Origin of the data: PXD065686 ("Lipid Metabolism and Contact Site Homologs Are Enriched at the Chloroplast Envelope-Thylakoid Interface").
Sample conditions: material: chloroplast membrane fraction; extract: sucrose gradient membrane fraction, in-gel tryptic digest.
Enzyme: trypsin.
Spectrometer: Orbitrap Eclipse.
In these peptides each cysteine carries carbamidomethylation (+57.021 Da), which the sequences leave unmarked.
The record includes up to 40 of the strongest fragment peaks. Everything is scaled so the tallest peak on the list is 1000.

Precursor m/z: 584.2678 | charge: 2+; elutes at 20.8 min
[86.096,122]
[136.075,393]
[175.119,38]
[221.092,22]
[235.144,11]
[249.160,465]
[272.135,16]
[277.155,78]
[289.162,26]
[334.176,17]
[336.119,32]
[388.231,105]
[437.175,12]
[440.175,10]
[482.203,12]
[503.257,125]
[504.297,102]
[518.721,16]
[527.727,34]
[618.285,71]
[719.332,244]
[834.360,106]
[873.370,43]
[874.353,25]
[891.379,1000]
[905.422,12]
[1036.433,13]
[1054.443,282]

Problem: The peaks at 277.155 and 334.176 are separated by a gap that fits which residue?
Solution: Subtraction gives 57.021, which matches the residue mass of glycine (G) (57.021).

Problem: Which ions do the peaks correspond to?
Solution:
* 175.12 = y1 +R
* 289.16 = y2 +N
* 388.23 = y3 +V
* 503.26 = y4 +D
* 618.29 = y5 +D
* 719.33 = y6 +T
* 834.36 = y7 +D
* 891.38 = y8 +G
* 1054.44 = y9 +Y
* 527.73 = y9^2
* 277.16 = b2 +IY
* 334.18 = b3 +G
* 272.14 = y2-17
* 873.37 = y8-18
* 874.35 = y8-17
* 1036.43 = y9-18
* 518.72 = y9-18^2
* 249.16 = a2
* 221.09 = internal YG
* 336.12 = internal YGD
* 86.10 = imm(L/I)
* 136.08 = imm(Y)

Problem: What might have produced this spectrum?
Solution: IYGDTDDVNR (0.99)

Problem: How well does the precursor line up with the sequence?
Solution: Theoretical m/z 584.2675; mass error +0.6 ppm.

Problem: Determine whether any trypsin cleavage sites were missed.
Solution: No missed sites.

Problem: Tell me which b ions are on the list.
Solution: b2 and b3.

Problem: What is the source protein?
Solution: Magnesium-protoporphyrin IX methyltransferase C-terminal domain-containing protein (KIW84_071032, A0A9D4VH96, Pisum sativum), residues 115 to 124 (other genes whose proteins hold it: 1).